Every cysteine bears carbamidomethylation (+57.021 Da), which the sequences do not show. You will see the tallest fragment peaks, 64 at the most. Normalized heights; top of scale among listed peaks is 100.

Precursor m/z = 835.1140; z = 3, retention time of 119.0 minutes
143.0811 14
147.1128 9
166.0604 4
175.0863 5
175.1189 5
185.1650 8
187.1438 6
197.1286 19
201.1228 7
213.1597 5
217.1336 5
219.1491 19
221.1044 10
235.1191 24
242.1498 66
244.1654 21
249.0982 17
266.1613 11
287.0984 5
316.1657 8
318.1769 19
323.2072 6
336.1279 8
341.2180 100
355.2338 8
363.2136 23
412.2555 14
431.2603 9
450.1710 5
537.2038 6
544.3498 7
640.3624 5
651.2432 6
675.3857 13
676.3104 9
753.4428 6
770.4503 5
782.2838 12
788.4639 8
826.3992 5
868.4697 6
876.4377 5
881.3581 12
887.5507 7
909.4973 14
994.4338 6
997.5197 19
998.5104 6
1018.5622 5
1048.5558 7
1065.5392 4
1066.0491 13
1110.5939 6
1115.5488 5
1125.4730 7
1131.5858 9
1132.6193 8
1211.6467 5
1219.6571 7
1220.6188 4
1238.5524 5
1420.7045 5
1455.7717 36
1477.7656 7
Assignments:
y(1) +K 147.1128
y(2) +P 244.1654
y(3) +P 341.2180
y(4) +A 412.2555
y(6) +EV 640.3624
y(7) +I 753.4428
y(8) +D 868.4697
y(9) +E 997.5197
y(10) +I 1110.5939
y(11) +T 1211.6467
y(13) +PF 1455.7717
y(16)++ +PHK 909.4973
y(19)++ +LW(ox)E 1131.5858
b(2) +AA 143.0811
b(3) +V 242.1498
b(4) +L 355.2338
b(9) 1048.5558
y(3)-H2O 323.2072
y(18)-H2O++ 1066.0491
VL-CO internal 185.1650
VL internal 213.1597
PH internal 235.1191
HK internal 266.1613
LW(ox) internal 316.1657
PHK internal 363.2136
Candidates, best first:
- AAVLW(ox)EPHKPFTIEDIEVAPPK (70%)

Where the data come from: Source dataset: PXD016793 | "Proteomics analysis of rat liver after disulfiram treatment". The biological source of the sample is Rattus norvegicus. Conditions of this sample: strain: Sprague-Dawley; material: liver; treatment: none (standard diet alone); dose: 0 mg/kg body weight; medium: standard diet; time: 12 weeks. Protein digestion was performed with trypsin. Which instrument and fragmentation? Q Exactive and HCD.